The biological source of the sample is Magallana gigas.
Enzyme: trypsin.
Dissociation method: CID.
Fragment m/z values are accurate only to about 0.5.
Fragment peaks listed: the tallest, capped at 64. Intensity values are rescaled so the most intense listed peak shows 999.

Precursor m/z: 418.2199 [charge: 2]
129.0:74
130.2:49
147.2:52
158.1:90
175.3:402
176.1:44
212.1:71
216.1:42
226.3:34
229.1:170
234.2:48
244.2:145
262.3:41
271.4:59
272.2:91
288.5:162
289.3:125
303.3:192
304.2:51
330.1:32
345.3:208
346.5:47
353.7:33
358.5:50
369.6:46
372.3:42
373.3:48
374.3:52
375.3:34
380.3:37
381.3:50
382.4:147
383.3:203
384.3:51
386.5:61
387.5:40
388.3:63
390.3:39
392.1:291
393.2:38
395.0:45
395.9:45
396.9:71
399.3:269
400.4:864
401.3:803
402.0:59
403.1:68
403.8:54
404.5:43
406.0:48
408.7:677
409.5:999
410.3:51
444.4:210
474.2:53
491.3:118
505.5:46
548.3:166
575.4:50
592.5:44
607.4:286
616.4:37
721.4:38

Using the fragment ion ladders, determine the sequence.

Precursor record: m/z 418.2199 | charge 2+ | neutral mass 834.425 Da.

Series: y; read from: C-terminus; start: water plus a proton (19.018):
y1 147.2: +128.2 = K/Q
y2 244.2: +97.0 = P
y3 345.3: +101.1 = T
y4 444.4: +99.1 = V
y5 607.4: +163.0 = Y
y6 721.4: +114.0 = N
Subtract the last y ion from the whole peptide (MH+): 114.0 = N

b ladder as read from the N-terminus, with a proton (1.007) as the base:
b2 229.1: +228.1 = possibly D + L/I, or E + V, or M + P, or N + N (order not shown)
b3 392.1: +163.0 = Y
b4 491.3: +99.2 = V
Spacing between the final b ion and MH+ minus water: 326.1 = perhaps Y + Y

Assigned peptide NNYVTPK, theoretical mass 834.424 Da. Caveat: nothing in these steps tells K from Q.

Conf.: near certain
Assigned peaks: [(147.2, "y1"), (212.1, "b2-NH3"), (229.1, "b2"), (244.2, "y2"), (345.3, "y3"), (392.1, "b3"), (393.2, "b3 M+1"), (409.5, "parent-H2O^2"), (444.4, "y4"), (474.2, "b4-NH3"), (491.3, "b4"), (607.4, "y5"), (721.4, "y6")]